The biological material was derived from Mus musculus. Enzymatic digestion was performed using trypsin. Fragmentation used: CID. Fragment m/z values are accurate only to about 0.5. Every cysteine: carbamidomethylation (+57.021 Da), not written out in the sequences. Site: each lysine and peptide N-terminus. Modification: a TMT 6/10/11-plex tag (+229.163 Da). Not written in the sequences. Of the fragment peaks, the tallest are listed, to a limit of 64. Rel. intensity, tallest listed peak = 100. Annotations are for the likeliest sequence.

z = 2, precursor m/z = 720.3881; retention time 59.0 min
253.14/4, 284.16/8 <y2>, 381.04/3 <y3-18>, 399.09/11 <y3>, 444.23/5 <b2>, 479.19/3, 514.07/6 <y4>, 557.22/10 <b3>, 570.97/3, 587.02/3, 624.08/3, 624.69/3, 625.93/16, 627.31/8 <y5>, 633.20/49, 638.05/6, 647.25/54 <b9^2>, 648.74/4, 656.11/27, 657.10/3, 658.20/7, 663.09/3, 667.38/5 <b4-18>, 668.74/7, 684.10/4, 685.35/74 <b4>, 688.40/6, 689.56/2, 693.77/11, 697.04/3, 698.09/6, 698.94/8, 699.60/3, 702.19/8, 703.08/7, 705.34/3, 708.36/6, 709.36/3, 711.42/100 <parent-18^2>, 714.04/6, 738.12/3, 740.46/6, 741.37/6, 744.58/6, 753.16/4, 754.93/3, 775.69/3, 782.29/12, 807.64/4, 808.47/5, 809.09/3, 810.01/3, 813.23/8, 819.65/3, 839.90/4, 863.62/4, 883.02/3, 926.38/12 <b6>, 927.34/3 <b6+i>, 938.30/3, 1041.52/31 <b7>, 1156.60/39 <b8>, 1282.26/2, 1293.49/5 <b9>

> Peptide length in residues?
10 amino acid residues.

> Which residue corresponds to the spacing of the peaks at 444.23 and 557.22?
Gap 112.99: leucine or isoleucine (L/I), residue mass 113.08.

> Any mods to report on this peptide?
No, nothing to report.

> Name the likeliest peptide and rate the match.
TLLQQLDDHQ
Confidence: 99%

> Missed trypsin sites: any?
None.

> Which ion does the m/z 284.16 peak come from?
What appears at m/z 284.16 is y2, namely the last 2 residues (HQ), charge 1+.

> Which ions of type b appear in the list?
b2, b3, b4, b6, b7, b8 and b9.